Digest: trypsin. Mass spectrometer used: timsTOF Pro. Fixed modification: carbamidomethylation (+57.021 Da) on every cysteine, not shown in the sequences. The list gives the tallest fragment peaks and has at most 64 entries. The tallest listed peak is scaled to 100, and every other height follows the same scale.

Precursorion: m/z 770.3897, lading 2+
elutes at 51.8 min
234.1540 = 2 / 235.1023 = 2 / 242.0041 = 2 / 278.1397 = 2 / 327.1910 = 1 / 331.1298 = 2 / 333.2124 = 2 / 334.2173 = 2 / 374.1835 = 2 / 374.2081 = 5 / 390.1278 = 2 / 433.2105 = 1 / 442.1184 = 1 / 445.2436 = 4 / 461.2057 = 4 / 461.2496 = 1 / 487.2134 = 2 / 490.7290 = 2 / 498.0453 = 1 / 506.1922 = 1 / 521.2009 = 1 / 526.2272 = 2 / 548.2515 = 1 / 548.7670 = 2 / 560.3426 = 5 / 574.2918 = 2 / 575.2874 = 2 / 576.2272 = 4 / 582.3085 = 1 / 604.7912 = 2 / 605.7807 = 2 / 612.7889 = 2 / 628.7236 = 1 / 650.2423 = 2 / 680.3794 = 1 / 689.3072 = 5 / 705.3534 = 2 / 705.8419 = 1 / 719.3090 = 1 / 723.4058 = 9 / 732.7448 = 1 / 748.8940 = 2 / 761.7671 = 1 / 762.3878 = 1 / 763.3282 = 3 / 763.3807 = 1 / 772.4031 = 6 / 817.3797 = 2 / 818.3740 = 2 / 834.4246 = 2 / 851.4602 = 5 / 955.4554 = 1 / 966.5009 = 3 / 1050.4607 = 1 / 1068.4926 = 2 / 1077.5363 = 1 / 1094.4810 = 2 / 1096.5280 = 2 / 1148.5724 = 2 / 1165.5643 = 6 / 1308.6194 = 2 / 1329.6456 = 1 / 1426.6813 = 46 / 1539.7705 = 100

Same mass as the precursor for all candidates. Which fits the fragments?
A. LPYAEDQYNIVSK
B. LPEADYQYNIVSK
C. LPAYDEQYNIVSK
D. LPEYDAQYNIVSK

Selected: A, LPYAEDQYNIVSK. The counts of b and y ions that match are 13 for A, 9 for B, 10 for C and 9 for D.

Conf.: very strong, 99%
Fragment annotation: y_3 333.2124; b_3 374.2081; b_4 445.2436; internal PYAE 461.2057; internal DQYN 521.2009; y_5 560.3426; b_5 574.2918; internal PYAED 576.2272; b_6 689.3072; y_6 723.4058; b_7 817.3797; y_7-17 834.4246; y_7 851.4602; y_8 966.5009; y_9-18 1077.5363; b_9 1094.4810; y_10-18 1148.5724; y_11 1329.6456; y_12 1426.6813; p 1539.7705